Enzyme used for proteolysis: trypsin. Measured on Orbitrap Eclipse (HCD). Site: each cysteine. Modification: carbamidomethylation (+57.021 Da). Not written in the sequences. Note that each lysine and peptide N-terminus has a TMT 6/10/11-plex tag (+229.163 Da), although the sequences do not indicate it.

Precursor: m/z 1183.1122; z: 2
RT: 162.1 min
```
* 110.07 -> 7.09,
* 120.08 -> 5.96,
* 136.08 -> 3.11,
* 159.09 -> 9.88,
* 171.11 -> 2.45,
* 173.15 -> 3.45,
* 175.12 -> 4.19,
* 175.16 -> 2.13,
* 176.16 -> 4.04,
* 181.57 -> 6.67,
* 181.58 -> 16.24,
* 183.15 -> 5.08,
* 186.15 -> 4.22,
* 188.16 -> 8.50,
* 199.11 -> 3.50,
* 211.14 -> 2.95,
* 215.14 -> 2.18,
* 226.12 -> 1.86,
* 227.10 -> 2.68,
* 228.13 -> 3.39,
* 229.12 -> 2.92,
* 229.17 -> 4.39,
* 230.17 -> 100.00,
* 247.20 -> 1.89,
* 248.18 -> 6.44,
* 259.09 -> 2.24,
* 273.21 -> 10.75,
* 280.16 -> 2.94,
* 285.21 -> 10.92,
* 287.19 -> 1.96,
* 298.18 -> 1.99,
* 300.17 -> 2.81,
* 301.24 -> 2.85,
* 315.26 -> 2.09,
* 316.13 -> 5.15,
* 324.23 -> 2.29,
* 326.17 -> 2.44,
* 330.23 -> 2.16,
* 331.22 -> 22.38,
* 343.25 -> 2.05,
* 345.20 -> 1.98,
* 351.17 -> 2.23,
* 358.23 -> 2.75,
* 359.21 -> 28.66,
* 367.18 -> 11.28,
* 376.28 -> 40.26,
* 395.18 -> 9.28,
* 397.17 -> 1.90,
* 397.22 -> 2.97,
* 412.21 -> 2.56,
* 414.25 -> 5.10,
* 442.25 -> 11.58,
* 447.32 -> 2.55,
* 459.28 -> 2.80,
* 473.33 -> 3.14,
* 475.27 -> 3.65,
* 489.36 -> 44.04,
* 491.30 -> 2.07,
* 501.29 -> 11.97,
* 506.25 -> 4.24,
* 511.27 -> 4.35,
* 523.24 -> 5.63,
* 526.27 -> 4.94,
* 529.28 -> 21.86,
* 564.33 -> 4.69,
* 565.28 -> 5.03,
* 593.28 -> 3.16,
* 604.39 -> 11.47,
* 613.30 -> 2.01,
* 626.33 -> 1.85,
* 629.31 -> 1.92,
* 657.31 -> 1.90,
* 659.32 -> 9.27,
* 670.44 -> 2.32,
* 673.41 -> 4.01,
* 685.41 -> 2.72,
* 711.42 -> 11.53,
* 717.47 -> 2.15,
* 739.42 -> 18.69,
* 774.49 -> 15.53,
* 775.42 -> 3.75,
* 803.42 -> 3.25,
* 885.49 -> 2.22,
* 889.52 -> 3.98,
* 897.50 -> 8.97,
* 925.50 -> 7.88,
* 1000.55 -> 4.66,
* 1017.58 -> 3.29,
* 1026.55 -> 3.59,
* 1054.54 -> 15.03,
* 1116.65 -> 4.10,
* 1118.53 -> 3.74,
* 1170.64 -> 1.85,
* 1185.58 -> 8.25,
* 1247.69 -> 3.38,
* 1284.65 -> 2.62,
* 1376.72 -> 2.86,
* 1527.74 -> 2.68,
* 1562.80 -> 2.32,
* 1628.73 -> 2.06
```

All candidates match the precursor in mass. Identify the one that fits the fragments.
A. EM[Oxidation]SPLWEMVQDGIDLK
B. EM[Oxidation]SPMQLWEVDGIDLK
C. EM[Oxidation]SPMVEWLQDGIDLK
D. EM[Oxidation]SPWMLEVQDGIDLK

(A)
Matching the b and y ions to the spectrum gives 16 for A, 9 for B, 10 for C and 11 for D.

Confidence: 99%
Fragment assignments:
- imm. W, 159.09
- cleaved tag, 230.17
- internal SPL-H2O, 280.16
- internal SPL, 298.18
- a1, 331.22
- b1, 359.21
- y1, 376.28
- internal PLW, 397.22
- b2-CH4SO, 442.25
- y2, 489.36
- b2, 506.25
- internal PLWE, 526.27
- b3-CH4SO, 529.28
- a3, 565.28
- b3, 593.28
- y3, 604.39
- b4-CH4SO, 626.33
- internal PLWEM, 657.31
- y4, 717.47
- b5-CH4SO, 739.42
- y5, 774.49
- a5, 775.42
- b5, 803.42
- y6, 889.52
- b6-CH4SO, 925.50
- y7-NH3, 1000.55
- y7, 1017.58
- b7-CH4SO, 1054.54
- y8, 1116.65
- b7, 1118.53
- b8-CH4SO, 1185.58
- y9, 1247.69
- b9-CH4SO, 1284.65
- y10, 1376.72
- b11-CH4SO, 1527.74
- y11, 1562.80